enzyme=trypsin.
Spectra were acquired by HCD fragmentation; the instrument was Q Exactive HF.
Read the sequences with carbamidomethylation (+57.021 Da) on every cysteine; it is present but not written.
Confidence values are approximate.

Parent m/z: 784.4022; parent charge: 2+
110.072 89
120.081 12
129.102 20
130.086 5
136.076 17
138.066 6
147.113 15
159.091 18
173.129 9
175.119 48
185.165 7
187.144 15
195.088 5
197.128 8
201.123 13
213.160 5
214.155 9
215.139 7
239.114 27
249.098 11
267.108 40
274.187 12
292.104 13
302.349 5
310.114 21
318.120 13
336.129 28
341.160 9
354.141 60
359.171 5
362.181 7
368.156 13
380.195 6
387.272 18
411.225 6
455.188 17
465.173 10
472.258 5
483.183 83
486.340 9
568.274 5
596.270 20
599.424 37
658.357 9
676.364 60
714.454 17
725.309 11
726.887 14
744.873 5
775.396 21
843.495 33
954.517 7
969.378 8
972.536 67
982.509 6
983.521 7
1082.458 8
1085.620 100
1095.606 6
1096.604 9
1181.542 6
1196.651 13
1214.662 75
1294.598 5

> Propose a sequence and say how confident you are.
DTHELEEDLVLVR [0.99]

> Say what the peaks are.
| m/z | ion |
|---|---|
| 110.072 | H immonium |
| 175.119 | y1 |
| 185.165 | internal-LV-CO |
| 213.160 | internal-LV |
| 239.114 | internal-TH |
| 249.098 | internal-HE-H2O |
| 267.108 | internal-HE |
| 274.187 | y2 |
| 336.129 | b3-H2O |
| 354.141 | b3 |
| 362.181 | internal-HEL-H2O |
| 368.156 | internal-THE |
| 380.195 | internal-HEL |
| 387.272 | y3 |
| 455.188 | a4 |
| 465.173 | b4-H2O |
| 483.183 | b4 |
| 486.340 | y4 |
| 568.274 | a5 |
| 596.270 | b5 |
| 599.424 | y5 |
| 676.364 | y11++ |
| 714.454 | y6 |
| 725.309 | b6 |
| 726.887 | y12++ |
| 775.396 | p-H2O++ |
| 843.495 | y7 |
| 954.517 | y8-H2O |
| 969.378 | b8 |
| 972.536 | y8 |
| 1082.458 | b9 |
| 1085.620 | y9 |
| 1181.542 | b10 |
| 1196.651 | y10-H2O |
| 1214.662 | y10 |

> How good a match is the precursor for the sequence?
That is an error of +0.6 ppm, since the calculated m/z is 784.4018.